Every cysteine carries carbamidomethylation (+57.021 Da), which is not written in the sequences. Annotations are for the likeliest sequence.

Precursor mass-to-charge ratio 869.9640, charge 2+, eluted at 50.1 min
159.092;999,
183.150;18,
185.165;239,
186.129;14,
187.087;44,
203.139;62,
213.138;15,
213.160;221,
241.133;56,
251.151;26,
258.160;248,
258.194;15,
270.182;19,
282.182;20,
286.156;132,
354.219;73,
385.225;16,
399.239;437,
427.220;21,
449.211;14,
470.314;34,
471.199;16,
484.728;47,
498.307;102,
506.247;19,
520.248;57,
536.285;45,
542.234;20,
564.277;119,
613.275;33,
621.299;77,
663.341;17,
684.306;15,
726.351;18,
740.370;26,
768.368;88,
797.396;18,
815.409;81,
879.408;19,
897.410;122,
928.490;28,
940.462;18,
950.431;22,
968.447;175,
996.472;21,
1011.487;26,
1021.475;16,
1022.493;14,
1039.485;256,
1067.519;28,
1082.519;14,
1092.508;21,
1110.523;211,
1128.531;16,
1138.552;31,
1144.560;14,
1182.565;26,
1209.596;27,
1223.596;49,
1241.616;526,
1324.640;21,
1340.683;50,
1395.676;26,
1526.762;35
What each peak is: 203.139 = y2 +AL, 815.409 = y8, 928.490 = y9 +L, 1144.560 = y11 +SE, 1241.616 = y12 +P, 1340.683 = y13 +V, 1526.762 = y14 +W, 213.160 = b2 +LV, 399.239 = b3 +W, 498.307 = b4 +V, 797.396 = y8-H2O, 1223.596 = y12-H2O, 185.165 = a2, 470.314 = a4, 251.151 = int. LH, 258.160 = int. VW-CO, 286.156 = int. VW, 385.225 = int. VWV, 427.220 = int. PSEL, 471.199 = int. HGFE, 564.277 = int. PSELH, 621.299 = int. PSELHG, 159.092 = imm W
Match: LVWVPSELHGFEAAAL (confidence 90%)
Elemental formula: C83H123N19O22
Monoisotopic mass: 1737.9090 Da
Precursor mass error: +2.6 ppm
Matched intensity: 67%
Backbone bonds with an ion: 7 of 15
Protein match: Myosin-14 (MYH14, Q7Z406)
Protein positions: 55-70
Organism: Homo sapiens
Observed mass: 1737.913 Da

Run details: The sample comes from Homo sapiens. Experimental condition: strain: HEK293T; material: cells; genotype: overexpression of GFP-USF2; treatment: GFP-Trap pull-down (bait GFP-USF2); extract: GFP-Trap eluate. Peptides were produced with trypsin as the protease. Spectra were recorded on Orbitrap Exploris 240 using HCD fragmentation.